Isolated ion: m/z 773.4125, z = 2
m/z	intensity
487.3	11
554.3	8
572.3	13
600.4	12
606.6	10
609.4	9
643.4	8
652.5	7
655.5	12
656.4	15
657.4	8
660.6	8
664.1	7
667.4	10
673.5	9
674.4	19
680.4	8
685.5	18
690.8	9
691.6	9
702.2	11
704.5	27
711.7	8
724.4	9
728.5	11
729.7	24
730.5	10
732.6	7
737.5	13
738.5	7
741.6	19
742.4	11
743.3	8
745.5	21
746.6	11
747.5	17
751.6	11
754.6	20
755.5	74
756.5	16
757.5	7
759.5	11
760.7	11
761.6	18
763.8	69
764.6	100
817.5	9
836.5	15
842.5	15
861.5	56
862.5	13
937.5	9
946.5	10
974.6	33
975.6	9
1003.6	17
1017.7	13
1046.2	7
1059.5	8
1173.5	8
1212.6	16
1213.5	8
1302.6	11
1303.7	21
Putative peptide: LETDLINFINEPK
Estimated confidence: very strong
Not ruled out: none
Modifications: none; Monoisotopic mass: 1544.8086 Da; Precursor error: +1.2 ppm; Matched intensity: 36%; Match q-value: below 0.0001; Precursor neutral mass: 1544.810 Da; Order not shown by the fragments: L1-E2, T3-L5, P12-K13
Marked peaks: y4 (487.3) | y5 (600.4) | y6 (747.5) | y7 (861.5) | y8 (974.6) | y11 (1303.7) | y11(2+) (652.5) | b5 (572.3) | b6 (685.5) | b8 (946.5) | b9 (1059.5) | b10 (1173.5) | b11 (1302.6) | y11-H2O(2+) (643.4) | b5-H2O (554.3) | b6-H2O (667.4) | precursor-H2O(2+) (764.6) | y7 isotope (862.5) | y8 isotope (975.6)

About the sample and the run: Organism: Magallana gigas. Conditions of this sample: material: gill mitochondria; extract: phosphoprotein-enriched mitochondrial proteins. Digested with trypsin. Expect fragment mass errors of up to 0.5 m/z.